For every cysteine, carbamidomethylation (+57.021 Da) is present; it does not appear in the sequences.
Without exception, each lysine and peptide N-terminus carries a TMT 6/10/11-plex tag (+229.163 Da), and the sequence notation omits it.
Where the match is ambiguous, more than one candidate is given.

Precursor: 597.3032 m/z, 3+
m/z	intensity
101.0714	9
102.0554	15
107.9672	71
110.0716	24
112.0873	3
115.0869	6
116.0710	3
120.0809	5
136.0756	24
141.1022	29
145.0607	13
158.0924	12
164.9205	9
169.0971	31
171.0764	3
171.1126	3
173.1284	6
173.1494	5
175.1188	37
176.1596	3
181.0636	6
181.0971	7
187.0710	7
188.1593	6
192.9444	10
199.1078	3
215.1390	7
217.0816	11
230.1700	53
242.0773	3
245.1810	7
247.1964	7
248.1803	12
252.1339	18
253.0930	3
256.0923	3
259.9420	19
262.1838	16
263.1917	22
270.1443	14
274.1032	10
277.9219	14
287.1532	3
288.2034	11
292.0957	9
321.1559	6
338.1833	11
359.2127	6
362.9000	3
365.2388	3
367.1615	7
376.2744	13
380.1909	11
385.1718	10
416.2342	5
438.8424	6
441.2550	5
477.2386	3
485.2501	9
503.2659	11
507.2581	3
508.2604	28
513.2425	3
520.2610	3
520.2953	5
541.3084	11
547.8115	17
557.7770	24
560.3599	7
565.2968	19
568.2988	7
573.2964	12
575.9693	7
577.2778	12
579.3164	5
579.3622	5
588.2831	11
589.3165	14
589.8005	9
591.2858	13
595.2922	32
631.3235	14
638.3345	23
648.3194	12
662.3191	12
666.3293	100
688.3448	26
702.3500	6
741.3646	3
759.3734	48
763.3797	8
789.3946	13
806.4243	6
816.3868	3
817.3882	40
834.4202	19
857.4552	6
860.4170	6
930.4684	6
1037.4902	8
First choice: EGSQGELTPANSQSR - probable
Modified residues: only the fixed ones; Molecular formula: C69[13C]4H121N22[15N]O29; Precursor mass error: +4.1 ppm; Explained intensity: 30%; Bonds covered: 12 of 14; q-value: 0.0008; Species: Mus musculus
Peak assignments: 175.1188 [y_1] | 477.2386 [y_4] | 591.2858 [y_5] | 662.3191 [y_6] | 759.3734 [y_7] | 380.1909 [y_7(2+)] | 860.4170 [y_8] | 359.2127 [b_1] | 416.2342 [b_2] | 503.2659 [b_3] | 631.3235 [b_4] | 688.3448 [b_5] | 817.3882 [b_6] | 930.4684 [b_7] | 158.0924 [y_1-NH3] | 741.3646 [y_7-H2O] | 485.2501 [b_3-H2O] | 789.3946 [a_6] | 252.1339 [internal TPA-H2O] | 270.1443 [internal TPA] | 101.0714 [immonium Q] | 102.0554 [immonium E] | 112.0873 [immonium R-NH3] | 230.1700 [intact tag]

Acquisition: The sample derives from Mus musculus. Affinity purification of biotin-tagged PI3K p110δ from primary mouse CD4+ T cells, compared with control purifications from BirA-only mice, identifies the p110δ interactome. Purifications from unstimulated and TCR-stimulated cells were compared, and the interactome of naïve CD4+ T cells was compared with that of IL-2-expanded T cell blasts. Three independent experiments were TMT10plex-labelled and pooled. Recorded for this sample: material: CD4+ T cell blasts; extract: streptavidin affinity purification; mixed: p110δ-AviTag vs control pull-down, unstimulated vs TCR-stimulated. Digest: trypsin. Note that the data were acquired on Q Exactive Plus with HCD fragmentation.